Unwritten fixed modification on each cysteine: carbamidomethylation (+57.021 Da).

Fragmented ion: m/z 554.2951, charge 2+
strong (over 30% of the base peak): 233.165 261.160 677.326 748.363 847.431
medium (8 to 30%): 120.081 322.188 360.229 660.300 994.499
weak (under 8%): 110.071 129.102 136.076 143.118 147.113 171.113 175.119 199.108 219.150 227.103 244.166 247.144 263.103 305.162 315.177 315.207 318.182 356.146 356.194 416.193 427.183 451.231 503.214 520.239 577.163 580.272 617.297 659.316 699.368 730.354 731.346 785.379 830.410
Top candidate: IFVAPEEFR
Posterior probability: 0.99
Molecular formula: C53H78N12O14
Mass error: -0.4 ppm
Cleavages seen: 8 of 8
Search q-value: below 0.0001
Residues whose order the peaks leave open: none
Marked peaks: [(175.119, "y(1)"), (322.188, "y(2)"), (451.231, "y(3)"), (580.272, "y(4)"), (677.326, "y(5)"), (748.363, "y(6)"), (847.431, "y(7)"), (994.499, "y(8)"), (261.160, "b(2)"), (360.229, "b(3)"), (305.162, "y(2)-NH3"), (659.316, "y(5)-H2O"), (660.300, "y(5)-NH3"), (730.354, "y(6)-H2O"), (830.410, "y(7)-NH3"), (233.165, "a(2)"), (143.118, "int(VA-CO)"), (171.113, "int(VA)"), (199.108, "int(PE-CO)"), (219.150, "int(FV-CO)"), (227.103, "int(PE)"), (247.144, "int(FV)"), (318.182, "int(FVA)"), (356.146, "int(PEE)"), (427.183, "int(APEE)"), (503.214, "int(PEEF)"), (120.081, "immonium F")]

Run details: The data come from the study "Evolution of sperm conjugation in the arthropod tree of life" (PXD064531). Sample conditions: organism: Cuerna striata; material: spermatostyles (pooled from several males); extract: SDS-PAGE gel slice, in-gel tryptic digest; fraction: gel slice 2. Proteins were cut into peptides with trypsin. Instrument used: Orbitrap Fusion Lumos.